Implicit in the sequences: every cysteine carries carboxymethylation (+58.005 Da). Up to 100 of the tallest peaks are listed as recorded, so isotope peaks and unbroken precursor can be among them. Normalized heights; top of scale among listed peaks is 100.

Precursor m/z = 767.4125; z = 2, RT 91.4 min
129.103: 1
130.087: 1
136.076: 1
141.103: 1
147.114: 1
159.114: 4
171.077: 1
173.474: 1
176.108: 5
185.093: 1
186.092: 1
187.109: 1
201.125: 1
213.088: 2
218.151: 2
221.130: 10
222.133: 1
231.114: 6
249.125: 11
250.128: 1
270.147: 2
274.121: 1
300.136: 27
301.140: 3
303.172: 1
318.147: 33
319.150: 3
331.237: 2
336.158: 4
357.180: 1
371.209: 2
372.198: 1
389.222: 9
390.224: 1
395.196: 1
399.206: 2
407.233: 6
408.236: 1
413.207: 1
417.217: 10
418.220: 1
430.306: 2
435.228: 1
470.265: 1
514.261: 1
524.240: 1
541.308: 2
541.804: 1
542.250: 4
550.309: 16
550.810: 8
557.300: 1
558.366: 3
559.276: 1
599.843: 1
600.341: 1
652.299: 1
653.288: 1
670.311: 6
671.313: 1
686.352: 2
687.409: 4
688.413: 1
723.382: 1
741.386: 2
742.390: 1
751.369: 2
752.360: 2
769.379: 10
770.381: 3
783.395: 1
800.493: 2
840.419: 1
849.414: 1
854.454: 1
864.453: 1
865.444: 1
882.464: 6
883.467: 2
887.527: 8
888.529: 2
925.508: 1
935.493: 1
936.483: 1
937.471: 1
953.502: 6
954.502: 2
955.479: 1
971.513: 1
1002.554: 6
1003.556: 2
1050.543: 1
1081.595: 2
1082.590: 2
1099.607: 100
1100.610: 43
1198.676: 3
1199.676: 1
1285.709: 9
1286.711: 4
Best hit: FTSVPDSLEQVLAK, probability 99%
Elemental formula: C69H112N16O23 | Monoisotopic mass: 1532.8086 Da | Backbone bonds with an ion: 12 of 13 | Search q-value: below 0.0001 | Precursor neutral mass: 1532.810 Da
Annotation: 129.103 (y(1)-H2O), 130.087 (y(1)-NH3), 147.114 (y(1)), 159.114 (SV-CO internal), 185.093 (PD-CO internal), 187.109 (SV internal), 201.125 (y(2)-NH3), 213.088 (PD internal), 218.151 (y(2)), 221.130 (a(2)), 222.133 (a(2) isotope), 231.114 (b(2)-H2O), 249.125 (b(2)), 250.128 (b(2) isotope), 318.147 (b(3)-H2O), 319.150 (b(3)-H2O isotope), 331.237 (y(3)), 336.158 (b(3)), 357.180 (EQV internal), 407.233 (a(4)), 408.236 (a(4) isotope), 413.207 (PDSL internal), 417.217 (b(4)-H2O), 418.220 (b(4)-H2O isotope), 430.306 (y(4)), 435.228 (b(4)), 470.265 (LEQV internal), 541.308 (y(10)-H2O^2+), 542.250 (PDSLE internal), 550.309 (y(10)^2+), 550.810 (y(10)^2+ isotope), 558.366 (y(5)), 599.843 (y(11)^2+), 600.341 (y(11)^2+ isotope), 670.311 (PDSLEQ internal), 671.313 (PDSLEQ internal isotope), 687.409 (y(6)), 688.413 (y(6) isotope), 800.493 (y(7)), 887.527 (y(8)), 888.529 (y(8) isotope), 1002.554 (y(9)), 1003.556 (y(9) isotope), 1081.595 (y(10)-H2O), 1082.590 (y(10)-H2O isotope), 1099.607 (y(10)), 1100.610 (y(10) isotope), 1198.676 (y(11)), 1199.676 (y(11) isotope), 1285.709 (y(12)), 1286.711 (y(12) isotope)

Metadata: Material from Sus scrofa was analysed. Sample details: material: vocal fold; treatment: decellularized. Protease: trypsin. Acquired on Orbitrap Fusion.